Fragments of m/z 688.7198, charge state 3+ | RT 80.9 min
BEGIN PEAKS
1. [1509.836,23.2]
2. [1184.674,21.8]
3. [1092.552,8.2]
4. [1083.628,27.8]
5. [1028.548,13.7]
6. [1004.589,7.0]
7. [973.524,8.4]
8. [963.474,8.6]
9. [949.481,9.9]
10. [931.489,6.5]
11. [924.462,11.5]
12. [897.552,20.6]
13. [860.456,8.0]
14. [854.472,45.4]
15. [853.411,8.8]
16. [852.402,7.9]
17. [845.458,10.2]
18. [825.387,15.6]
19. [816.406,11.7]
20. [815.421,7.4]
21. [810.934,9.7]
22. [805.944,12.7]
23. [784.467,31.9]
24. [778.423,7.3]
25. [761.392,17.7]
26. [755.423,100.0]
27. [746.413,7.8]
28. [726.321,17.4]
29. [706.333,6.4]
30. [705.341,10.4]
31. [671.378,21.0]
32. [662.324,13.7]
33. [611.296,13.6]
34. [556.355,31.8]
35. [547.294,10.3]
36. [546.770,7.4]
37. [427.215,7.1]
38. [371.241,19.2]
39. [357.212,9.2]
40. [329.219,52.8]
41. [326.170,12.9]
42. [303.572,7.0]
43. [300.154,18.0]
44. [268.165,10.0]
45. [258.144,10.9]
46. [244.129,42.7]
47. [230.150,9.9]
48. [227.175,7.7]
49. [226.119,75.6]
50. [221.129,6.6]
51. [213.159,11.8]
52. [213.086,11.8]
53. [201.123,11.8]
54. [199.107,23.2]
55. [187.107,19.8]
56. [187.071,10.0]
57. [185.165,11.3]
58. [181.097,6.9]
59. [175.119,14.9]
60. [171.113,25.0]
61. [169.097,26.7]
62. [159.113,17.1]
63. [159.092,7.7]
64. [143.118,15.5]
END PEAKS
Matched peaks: 143.118 is int GL-CO; 159.092 is imm(W); 159.113 is a2+; 169.097 is b2-H2O+; 171.113 is int GL; 175.119 is y1+; 181.097 is int PT-H2O; 187.107 is b2+; 199.107 is int PT; 213.086 is int PD; 226.119 is b3-H2O+; 227.175 is int LL; 244.129 is b3+; 258.144 is int SGL; 268.165 is int GLP; 326.170 is int PDL; 329.219 is a4+; 357.212 is b4+; 371.241 is y3+; 427.215 is int TPDL; 556.355 is y5+; 671.378 is y6+; 746.413 is y13-H2O++; 755.423 is y13++; 784.467 is y7+; 805.944 is y14++; 854.472 is y15++; 897.552 is y8+; 1083.628 is y9+; 1184.674 is y10+; 1509.836 is y13+
Match: VSGLPTPDLTWLLDGKPVR (high, 99%)
Precursor mass error: -1.9 ppm
Intensity explained: 69%
Bonds covered: 13 of 18
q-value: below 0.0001
Protein: Palladin, cytoskeletal associated protein (PALLD, A0A3Q1MYK9)
Organism: Bos taurus
Observed mass: 2063.138 Da
Residues the ladder does not order: V1-S2, P7-L9, G15-K16, P17-V18
Probably mixed in: VILQDFTGVPAVVDFAAM(+15.99)R, charge 3, m/z 689.03; its peaks: 213.159 is b2+; 611.296 is y5+; 726.321 is y6+; 825.387 is y7+; 924.462 is y8+; 1092.552 is y10+

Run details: The sample derives from Bos taurus. Sample details: strain: German Holstein; material: kidney cortex and medulla; medium: total mixed ration, 15% crude protein. The digesting enzyme was trypsin. Instrument used: Q Exactive HF.